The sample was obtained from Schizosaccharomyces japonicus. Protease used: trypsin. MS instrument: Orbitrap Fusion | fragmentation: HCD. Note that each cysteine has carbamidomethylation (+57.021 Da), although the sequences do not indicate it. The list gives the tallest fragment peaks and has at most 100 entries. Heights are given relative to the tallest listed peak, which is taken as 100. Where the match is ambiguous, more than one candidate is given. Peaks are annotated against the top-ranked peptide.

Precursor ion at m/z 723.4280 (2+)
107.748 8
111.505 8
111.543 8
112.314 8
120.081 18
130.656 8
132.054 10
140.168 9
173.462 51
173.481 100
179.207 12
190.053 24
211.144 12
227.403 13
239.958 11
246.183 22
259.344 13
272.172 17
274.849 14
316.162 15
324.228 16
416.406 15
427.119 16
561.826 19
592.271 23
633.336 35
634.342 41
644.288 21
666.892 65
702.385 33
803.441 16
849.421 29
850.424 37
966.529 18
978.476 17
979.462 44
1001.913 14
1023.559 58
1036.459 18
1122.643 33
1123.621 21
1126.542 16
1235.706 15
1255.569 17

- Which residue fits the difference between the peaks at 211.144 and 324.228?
  They sit 113.084 apart, and that matches leucine or isoleucine (L/I) (residue mass 113.084).

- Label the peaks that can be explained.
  {"246.18": "y2 +VK", "966.53": "y10", "1023.56": "y11 +G", "1122.64": "y12 +V", "561.83": "y12^2", "1235.71": "y13 +L", "666.89": "y14^2 +P", "211.14": "b2 +LP", "324.23": "b3 +L", "803.44": "b8"}

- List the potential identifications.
  LPLVGGHEGAGIVVK
Conf.: 0.99
Other contenders: -

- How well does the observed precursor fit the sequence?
  By calculation the m/z is 723.4274, which means an error of +0.9 ppm.

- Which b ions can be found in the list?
  b2, b3 and b8.

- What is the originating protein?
  alcohol dehydrogenase (SJAG_01414, B6K422), residues 63 to 77.

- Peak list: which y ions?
  y2, y10, y11, y12, y13 and y14.